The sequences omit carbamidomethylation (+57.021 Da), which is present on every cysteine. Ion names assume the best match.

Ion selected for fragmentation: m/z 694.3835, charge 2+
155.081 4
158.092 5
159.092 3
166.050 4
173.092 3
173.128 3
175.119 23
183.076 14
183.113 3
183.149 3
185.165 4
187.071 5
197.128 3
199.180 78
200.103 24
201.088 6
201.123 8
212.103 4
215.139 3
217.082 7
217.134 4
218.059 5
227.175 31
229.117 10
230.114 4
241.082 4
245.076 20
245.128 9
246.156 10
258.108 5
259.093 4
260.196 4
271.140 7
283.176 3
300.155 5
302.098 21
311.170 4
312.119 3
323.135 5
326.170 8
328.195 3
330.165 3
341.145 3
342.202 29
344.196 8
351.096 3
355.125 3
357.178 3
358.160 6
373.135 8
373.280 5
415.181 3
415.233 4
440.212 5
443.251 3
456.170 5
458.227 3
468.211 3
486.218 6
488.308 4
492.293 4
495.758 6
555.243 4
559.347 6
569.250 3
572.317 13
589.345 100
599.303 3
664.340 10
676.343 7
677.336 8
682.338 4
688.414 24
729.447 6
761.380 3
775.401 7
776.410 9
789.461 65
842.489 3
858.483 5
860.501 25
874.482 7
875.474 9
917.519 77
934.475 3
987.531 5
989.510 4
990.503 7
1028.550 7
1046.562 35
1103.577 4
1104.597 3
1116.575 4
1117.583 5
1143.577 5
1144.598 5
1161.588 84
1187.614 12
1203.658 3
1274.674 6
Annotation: 175.119 y1 +R; 246.156 y2 +A; 492.293 y4 +FV; 589.345 y5 +P; 688.414 y6 +V; 789.461 y7 +T; 860.501 y8 +A; 917.519 y9 +G; 1046.562 y10 +E; 1161.588 y11 +D; 1274.674 y12 +L; 227.175 b2 +LL; 342.202 b3 +D; 599.303 b6 +EGA; 158.092 y1-NH3; 328.195 y3-NH3; 572.317 y5-NH3; 842.489 y8-H2O; 1028.550 y10-H2O; 1143.577 y11-H2O; 682.338 b7-H2O; 199.180 a2; 155.081 internal-AT-H2O; 173.092 internal-AT; 173.128 internal-TV-CO; 183.113 internal-TV-H2O; 187.071 internal-EG; 197.128 internal-VP; 201.123 internal-TV; 212.103 internal-GAT-H2O; 217.082 internal-DE-CO; 217.134 internal-PF-CO; 229.117 internal-LD; 230.114 internal-GAT; 245.076 internal-DE; 245.128 internal-PF; 258.108 internal-EGA; 302.098 internal-DEG; 344.196 internal-VPF; 358.160 internal-LDE; 373.135 internal-DEGA; 415.181 internal-LDEG; 415.233 internal-PFVA
Rank 1: LLDEGATVPFVAR
Match probability: 99%
Elemental formula: C63H102N16O19
Precursor mass error: +1.2 ppm
Matched intensity: 72%
Bond coverage: 11 of 12
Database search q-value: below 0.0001
Taxon: Ruegeria pomeroyi
Precursor neutral mass: 1386.752 Da
Order taken from the database: F10-V11

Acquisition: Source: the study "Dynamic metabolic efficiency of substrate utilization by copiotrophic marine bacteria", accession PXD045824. Organisms in this study: Alteromonas macleodii and Ruegeria pomeroyi DSS-3. The sample: strain: DSS-3; material: cells; medium: acetate. Proteolysis: trypsin. Instrument of acquisition: Orbitrap Fusion.